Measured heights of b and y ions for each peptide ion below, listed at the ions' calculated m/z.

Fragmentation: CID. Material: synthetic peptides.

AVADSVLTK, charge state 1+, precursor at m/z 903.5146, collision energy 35
(357.177 200) <b4+>
(361.245 470) <y3+>
(444.209 180) <b5+>
(460.313 170) <y4+>
(543.277 380) <b6+>
(547.345 1000) <y5+>
(656.361 260) <b7+>
(662.372 290) <y6+>
(733.409 430) <y7+>
(757.409 220) <b8+>
(832.477 20) <y8+>

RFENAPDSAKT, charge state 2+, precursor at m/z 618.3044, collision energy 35
(248.160 70) <y2+>
(304.177 20) <b2+>
(319.198 20) <y3+>
(406.230 200) <y4+>
(433.219 70) <b3+>
(459.209 40) <b8++>
(521.257 10) <y5+>
(540.254 20) <y10++>
(547.262 110) <b4+>
(558.775 100) <b10++>
(689.346 20) <y7+>
(715.352 20) <b6+>
(803.389 40) <y8+>
(830.379 440) <b7+>
(917.411 130) <b8+>
(932.432 10) <y9+>
(988.448 1000) <b9+>
(1116.543 20) <b10+>

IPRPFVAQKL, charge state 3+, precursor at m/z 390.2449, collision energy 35
(230.150 20) <y4++>
(279.684 20) <y5++>
(306.187 20) <b5++>
(355.721 70) <b6++>
(401.745 20) <y7++>
(459.293 100) <y4+>
(479.795 60) <y8++>
(519.316 20) <b9++>
(528.322 1000) <y9++>
(558.361 10) <y5+>
(611.366 50) <b5+>
(710.435 10) <b6+>

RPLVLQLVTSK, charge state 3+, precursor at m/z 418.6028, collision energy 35
(147.113 90) <y1+>
(217.634 40) <y4++>
(233.660 30) <b4++>
(234.145 60) <y2+>
(254.161 70) <b2+>
(274.176 130) <y5++>
(290.202 460) <b5++>
(335.193 300) <y3+>
(338.205 160) <y6++>
(354.232 1000) <b6++>
(367.245 90) <b3+>
(394.747 220) <y7++>
(410.774 980) <b7++>
(434.261 580) <y4+>
(444.282 20) <y8++>
(460.308 300) <b8++>
(466.314 580) <b4+>
(500.824 60) <y9++>
(510.832 130) <b9++>
(547.345 720) <y5+>
(549.350 40) <y10++>
(554.348 90) <b10++>
(579.398 210) <b5+>
(675.404 330) <y6+>
(707.456 180) <b6+>
(788.488 40) <y7+>
(820.540 50) <b7+>

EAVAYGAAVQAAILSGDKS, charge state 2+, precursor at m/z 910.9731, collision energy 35
(300.155 27) <b3+>
(349.172 27) <y3+>
(371.193 93) <b4+>
(406.193 200) <y4+>
(493.225 626) <y5+>
(495.267 27) <y10++>
(534.256 173) <b5+>
(544.801 27) <y11++>
(580.320 40) <y12++>
(591.277 80) <b6+>
(606.309 894) <y6+>
(615.838 27) <y13++>
(644.349 253) <y14++>
(662.314 227) <b7+>
(719.393 640) <y7+>
(725.880 93) <y15++>
(733.352 453) <b8+>
(761.399 253) <y16++>
(790.430 533) <y8+>
(810.933 387) <y17++>
(832.420 586) <b9+>
(846.452 53) <y18++>
(858.452 480) <b18++>
(861.468 667) <y9+>
(960.479 227) <b10+>
(989.526 867) <y10+>
(1031.516 387) <b11+>
(1088.595 760) <y11+>
(1102.553 427) <b12+>
(1159.632 680) <y12+>
(1215.637 573) <b13+>
(1230.669 267) <y13+>
(1287.690 1000) <y14+>
(1328.721 387) <b14+>
(1415.753 147) <b15+>
(1450.754 307) <y15+>
(1521.791 120) <y16+>
(1587.801 80) <b17+>
(1620.859 67) <y17+>